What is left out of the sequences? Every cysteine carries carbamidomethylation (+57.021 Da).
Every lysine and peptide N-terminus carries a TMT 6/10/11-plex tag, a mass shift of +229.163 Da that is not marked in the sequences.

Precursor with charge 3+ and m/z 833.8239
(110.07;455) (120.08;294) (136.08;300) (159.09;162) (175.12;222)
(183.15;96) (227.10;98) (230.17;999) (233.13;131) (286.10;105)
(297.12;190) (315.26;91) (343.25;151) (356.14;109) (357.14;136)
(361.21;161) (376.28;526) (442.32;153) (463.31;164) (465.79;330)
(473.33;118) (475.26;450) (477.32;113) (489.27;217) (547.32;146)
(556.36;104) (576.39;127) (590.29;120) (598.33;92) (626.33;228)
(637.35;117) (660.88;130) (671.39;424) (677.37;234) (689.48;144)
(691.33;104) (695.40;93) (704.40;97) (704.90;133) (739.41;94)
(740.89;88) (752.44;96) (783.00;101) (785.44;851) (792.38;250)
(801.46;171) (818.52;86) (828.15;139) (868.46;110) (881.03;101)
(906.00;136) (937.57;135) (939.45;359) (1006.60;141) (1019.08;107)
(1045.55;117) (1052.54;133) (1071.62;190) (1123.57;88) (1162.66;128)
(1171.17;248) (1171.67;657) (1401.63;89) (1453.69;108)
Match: MQHLEQTLNKELISK
How sure: high
Could also be: -
Mods: only the fixed ones
Monoisotopic mass: 2498.4499 Da
Intensity explained: 31%
Backbone bonds with an ion: 10 of 14
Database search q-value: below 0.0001
Observed mass: 2498.450 Da
Residues the ladder does not order: Q6-K10
Peak labels:
Imm-H: 110.07
intact tag: 230.17
b1: 361.21
y1: 376.28
y2: 463.31
b2: 489.27
y3: 576.39
a3: 598.33
b3: 626.33
y4: 689.48
b4: 739.41
y5: 818.52
precursor-NH3+++: 828.15
b5: 868.46
y11++: 881.03
b11++: 906.00
y12++: 937.57
b13++: 1019.08

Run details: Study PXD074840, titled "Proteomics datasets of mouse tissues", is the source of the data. Taxon: Mus musculus. Recorded for this sample: strain: C57BL/6N; sex: male and female mixed in TMT set. Cleavage enzyme: trypsin. Run on Orbitrap Exploris 240, fragmented with HCD.